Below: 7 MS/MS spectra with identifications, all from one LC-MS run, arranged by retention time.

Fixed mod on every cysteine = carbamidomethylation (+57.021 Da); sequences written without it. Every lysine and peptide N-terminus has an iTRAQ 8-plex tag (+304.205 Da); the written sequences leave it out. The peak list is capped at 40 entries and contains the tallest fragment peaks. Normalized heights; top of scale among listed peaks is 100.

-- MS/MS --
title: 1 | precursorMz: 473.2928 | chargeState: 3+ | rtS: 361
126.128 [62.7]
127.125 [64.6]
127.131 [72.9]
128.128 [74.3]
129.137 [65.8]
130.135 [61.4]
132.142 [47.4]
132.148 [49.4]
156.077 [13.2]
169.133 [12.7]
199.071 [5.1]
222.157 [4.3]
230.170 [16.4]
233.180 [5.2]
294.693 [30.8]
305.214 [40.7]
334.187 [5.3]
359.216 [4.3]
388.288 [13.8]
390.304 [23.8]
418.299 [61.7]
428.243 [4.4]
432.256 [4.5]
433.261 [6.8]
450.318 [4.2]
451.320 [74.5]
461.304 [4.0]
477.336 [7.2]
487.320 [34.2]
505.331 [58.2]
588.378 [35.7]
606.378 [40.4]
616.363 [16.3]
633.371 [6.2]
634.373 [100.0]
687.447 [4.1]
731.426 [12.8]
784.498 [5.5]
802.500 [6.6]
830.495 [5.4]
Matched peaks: 451.320 y1, 588.378 y2, 294.693 y2^2+, 687.447 y3, 784.498 y4, 418.299 b1, 505.331 b2, 634.373 b3, 731.426 b4, 830.495 b5, 487.320 b2-H2O, 616.363 b3-H2O, 390.304 a1, 477.336 a2, 606.378 a3, 802.500 a5, 334.187 int. PVH, 305.214 tag ion
Candidates:
#1 LSEPVHK (secure)

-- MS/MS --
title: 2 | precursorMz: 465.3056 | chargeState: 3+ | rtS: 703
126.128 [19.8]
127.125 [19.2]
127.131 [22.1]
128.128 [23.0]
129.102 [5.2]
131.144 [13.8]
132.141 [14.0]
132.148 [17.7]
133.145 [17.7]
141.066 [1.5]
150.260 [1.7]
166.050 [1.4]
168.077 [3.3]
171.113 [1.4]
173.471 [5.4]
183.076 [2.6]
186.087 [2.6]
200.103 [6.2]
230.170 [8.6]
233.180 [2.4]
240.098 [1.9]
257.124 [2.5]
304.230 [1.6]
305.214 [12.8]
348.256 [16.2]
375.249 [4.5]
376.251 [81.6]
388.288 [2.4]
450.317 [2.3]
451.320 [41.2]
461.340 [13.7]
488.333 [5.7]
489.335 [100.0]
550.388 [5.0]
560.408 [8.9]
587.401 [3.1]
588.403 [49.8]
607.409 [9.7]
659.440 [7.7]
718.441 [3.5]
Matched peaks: 451.320 y1, 550.388 y2, 607.409 y3, 376.251 b1, 489.335 b2, 588.403 b3, 659.440 b4, 718.441 y4-NH3, 348.256 a1, 461.340 a2, 560.408 a3, 171.113 int. VA, 186.087 int. QG, 200.103 int. AQ, 257.124 int. AQG, 305.214 tag ion
Candidates:
#1 ALVAQGVK (secure)

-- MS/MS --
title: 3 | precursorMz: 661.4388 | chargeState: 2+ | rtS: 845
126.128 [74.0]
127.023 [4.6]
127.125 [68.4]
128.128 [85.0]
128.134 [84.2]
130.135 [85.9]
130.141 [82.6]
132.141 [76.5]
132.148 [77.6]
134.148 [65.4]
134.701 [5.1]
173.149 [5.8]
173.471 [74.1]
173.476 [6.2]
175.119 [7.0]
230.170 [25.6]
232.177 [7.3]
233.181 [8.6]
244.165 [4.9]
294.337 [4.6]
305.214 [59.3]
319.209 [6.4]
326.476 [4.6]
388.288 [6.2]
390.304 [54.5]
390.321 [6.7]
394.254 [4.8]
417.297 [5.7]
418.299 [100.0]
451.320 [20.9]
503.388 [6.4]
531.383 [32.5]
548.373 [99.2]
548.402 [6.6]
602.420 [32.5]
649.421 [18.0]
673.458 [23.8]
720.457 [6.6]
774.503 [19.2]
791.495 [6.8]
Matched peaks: 451.320 y1, 548.373 y2, 649.421 y3, 720.457 y4, 791.495 y5, 418.299 b1, 531.383 b2, 602.420 b3, 673.458 b4, 774.503 b5, 390.304 a1, 503.388 a2, 305.214 tag ion
Candidates:
#1 IIAATPK (secure)

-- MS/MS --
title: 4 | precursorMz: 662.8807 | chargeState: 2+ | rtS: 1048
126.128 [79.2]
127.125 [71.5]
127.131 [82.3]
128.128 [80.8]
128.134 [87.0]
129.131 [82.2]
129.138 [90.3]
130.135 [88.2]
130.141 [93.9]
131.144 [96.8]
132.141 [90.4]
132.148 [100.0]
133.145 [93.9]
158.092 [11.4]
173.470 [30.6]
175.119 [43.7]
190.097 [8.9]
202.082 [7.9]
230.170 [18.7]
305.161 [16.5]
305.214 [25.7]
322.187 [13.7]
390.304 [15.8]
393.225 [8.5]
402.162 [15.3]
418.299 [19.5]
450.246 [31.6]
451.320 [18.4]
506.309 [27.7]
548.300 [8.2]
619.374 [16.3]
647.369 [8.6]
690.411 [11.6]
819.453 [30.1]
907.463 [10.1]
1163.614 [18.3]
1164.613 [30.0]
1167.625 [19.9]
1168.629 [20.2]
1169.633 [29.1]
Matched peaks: 175.119 y1, 322.187 y2, 393.225 y3, 506.309 y4, 907.463 y8, 418.299 b1, 619.374 b3, 690.411 b4, 819.453 b5, 158.092 y1-NH3, 305.161 y2-NH3, 390.304 a1, 305.214 tag ion
Candidates:
#1 INSAEIAFR (probable)

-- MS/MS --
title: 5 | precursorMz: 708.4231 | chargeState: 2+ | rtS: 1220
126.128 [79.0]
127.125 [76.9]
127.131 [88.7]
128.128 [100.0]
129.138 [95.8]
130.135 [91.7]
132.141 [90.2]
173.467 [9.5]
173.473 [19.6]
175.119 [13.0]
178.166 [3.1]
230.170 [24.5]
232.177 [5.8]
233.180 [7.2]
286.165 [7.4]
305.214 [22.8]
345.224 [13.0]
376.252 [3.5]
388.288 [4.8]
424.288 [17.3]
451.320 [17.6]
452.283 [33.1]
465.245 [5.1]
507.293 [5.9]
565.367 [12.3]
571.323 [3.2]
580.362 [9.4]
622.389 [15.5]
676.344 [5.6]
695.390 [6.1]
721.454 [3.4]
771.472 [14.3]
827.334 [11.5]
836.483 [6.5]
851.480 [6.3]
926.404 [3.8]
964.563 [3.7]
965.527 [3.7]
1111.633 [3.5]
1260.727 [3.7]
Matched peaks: 451.320 y1, 580.362 y2, 695.390 y3, 851.480 y5, 964.563 y6, 452.283 b1, 565.367 b2, 622.389 b3, 721.454 b4, 836.483 b5, 965.527 b6, 424.288 a1, 305.214 tag ion
Candidates:
#1 FLGVDEK (probable)

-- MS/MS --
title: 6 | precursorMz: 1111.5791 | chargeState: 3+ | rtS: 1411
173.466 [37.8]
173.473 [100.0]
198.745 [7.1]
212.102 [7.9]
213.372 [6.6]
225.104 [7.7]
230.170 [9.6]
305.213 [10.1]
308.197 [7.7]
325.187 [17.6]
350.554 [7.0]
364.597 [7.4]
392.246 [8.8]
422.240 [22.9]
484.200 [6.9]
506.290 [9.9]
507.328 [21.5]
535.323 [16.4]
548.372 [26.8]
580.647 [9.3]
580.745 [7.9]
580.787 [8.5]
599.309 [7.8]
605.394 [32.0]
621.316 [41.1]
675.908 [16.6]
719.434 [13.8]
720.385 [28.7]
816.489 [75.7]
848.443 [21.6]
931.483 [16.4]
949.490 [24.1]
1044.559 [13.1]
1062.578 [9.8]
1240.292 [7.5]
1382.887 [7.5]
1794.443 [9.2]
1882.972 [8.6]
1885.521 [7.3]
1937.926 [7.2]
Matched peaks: 548.372 y2, 605.394 y3, 719.434 y4, 816.489 y5, 675.908 y10^2+, 392.246 b1, 506.290 b2, 621.316 b3, 720.385 b4, 848.443 b5, 949.490 b6, 1062.578 b7, 931.483 b6-H2O, 1044.559 b7-H2O, 212.102 int. PN, 308.197 int. PPL, 325.187 int. PLN, 422.240 int. PPLN, 535.323 int. PPLNL, 305.213 tag ion
Candidates:
#1 SNDVQTIGNTSNTDSGSPPLNLPNGPK (probable)

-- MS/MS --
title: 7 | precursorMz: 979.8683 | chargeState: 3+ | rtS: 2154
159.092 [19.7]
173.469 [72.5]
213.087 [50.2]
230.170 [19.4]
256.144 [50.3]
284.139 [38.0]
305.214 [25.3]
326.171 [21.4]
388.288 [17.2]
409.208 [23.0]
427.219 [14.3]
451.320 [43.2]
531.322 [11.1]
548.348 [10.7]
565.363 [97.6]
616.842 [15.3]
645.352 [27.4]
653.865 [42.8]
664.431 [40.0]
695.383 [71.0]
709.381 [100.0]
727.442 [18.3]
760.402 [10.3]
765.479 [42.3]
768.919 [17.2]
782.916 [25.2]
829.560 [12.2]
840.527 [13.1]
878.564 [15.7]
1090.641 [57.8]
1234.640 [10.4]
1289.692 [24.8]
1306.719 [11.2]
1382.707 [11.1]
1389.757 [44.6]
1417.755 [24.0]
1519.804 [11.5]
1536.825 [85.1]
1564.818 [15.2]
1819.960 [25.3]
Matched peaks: 451.320 y1, 565.363 y2, 664.431 y3, 765.479 y4, 878.564 y5, 1090.641 y7, 1819.960 y13, 548.348 b2, 616.842 b8^2+, 1289.692 b9, 645.352 b9^2+, 1417.755 b10, 709.381 b10^2+, 1564.818 b11, 782.916 b11^2+, 531.322 b2-NH3, 727.442 b4-NH3, 840.527 b5-NH3, 1389.757 a10, 1536.825 a11, 213.087 int. PD, 256.144 int. PW-CO, 284.139 int. PW, 326.171 int. PDI, 427.219 int. PDIT, 159.092 imm W, 305.214 tag ion
Candidates:
#1 SRPVITCNGQFPWPDITVNK (secure)

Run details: Taxon: Saccharomyces cerevisiae. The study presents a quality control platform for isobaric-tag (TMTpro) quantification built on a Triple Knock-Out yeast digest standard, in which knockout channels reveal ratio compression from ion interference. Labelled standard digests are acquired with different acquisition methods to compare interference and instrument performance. Peptides were produced with trypsin as the protease. The technique used to fragment the peptides was HCD.